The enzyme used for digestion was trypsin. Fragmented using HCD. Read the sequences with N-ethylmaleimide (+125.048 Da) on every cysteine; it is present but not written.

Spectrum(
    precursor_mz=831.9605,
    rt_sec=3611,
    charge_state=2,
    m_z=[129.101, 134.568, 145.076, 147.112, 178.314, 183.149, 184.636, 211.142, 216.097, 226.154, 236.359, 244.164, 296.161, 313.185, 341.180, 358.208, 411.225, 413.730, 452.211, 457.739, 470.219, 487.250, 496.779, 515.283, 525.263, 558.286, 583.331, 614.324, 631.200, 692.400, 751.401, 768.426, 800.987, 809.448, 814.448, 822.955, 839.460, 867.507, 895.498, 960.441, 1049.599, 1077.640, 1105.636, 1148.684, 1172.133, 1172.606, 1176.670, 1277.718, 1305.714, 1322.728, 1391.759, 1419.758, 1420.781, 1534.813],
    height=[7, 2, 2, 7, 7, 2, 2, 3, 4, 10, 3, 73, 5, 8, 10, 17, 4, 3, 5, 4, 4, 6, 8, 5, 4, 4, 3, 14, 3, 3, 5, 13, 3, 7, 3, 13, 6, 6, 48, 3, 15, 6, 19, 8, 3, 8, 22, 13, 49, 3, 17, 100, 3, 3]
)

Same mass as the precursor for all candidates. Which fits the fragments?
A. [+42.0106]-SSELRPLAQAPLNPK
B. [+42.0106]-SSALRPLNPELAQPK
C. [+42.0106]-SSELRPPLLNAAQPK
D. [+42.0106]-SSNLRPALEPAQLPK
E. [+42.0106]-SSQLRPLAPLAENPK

It is E, [+42.0106]-SSQLRPLAPLAENPK.

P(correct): 99%
Peak assignments: 129.101 (y1-H2O+), 147.112 (y1+), 183.149 (internal PL-CO), 211.142 (internal PL), 216.097 (internal SQ), 226.154 (y2-H2O+), 244.164 (y2+), 341.180 (y3-NH3+), 358.208 (y3+), 411.225 (y8-H2O++), 470.219 (y4-NH3+), 487.250 (y4+), 496.779 (b9++), 525.263 (internal PLAEN), 558.286 (y5+), 614.324 (b5+), 751.401 (y7-NH3+), 768.426 (y7+), 822.955 (precursor-H2O++), 839.460 (y8+), 867.507 (a8+), 895.498 (b8+), 1049.599 (y10+), 1077.640 (a10+), 1105.636 (b10+), 1176.670 (b11+), 1277.718 (a12+), 1305.714 (b12+), 1391.759 (a13+), 1419.758 (b13+)